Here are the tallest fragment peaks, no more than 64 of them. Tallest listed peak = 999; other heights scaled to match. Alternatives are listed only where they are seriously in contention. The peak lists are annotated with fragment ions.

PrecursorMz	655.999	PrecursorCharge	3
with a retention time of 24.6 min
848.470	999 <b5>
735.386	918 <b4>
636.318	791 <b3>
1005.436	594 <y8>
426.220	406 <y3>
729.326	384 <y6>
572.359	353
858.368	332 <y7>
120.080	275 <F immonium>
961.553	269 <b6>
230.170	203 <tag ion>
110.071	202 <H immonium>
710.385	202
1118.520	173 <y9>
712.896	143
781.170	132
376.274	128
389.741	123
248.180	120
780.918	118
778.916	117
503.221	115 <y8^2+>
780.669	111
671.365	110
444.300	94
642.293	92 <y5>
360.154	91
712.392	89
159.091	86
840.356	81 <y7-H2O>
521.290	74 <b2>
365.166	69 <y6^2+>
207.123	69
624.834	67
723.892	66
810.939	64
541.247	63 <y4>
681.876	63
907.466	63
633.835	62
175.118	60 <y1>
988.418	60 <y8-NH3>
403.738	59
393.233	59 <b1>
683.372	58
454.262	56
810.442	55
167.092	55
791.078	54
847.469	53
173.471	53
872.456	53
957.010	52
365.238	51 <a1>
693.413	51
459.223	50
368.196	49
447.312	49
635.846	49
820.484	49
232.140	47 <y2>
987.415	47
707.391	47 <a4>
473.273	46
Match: (tmt)-YQDVLIFESTDH(cam)GR (prob. 0.90)
PTMs: a TMT 6/10/11-plex tag on the N-terminus and carbamidomethylation on H12
Formula: C84[13C]4H133N22[15N]O28
Calculated monoisotopic mass: 1964.9795 Da
Share of listed intensity explained: 65%
Protein match: Spermidine synthase-like protein (CTHT_0062570, G0SE62)
Location: 44-57
Taxon: Chaetomium thermophilum
Observed mass: 1964.975 Da
Residues the ladder does not order: none

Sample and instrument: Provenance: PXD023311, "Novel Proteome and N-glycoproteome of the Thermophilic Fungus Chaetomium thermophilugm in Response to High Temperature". Organism(s): Thermochaetoides thermophila. The sample: strain: CGMCC 3.17990; material: mycelium; medium: CCM medium; time: 3 days growth; temperature: 30, 50 and 55 °C mixed in one TMT set; fraction: 11. The proteins underwent trypsin digestion. Fragmentation: HCD; instrument: Q Exactive Plus.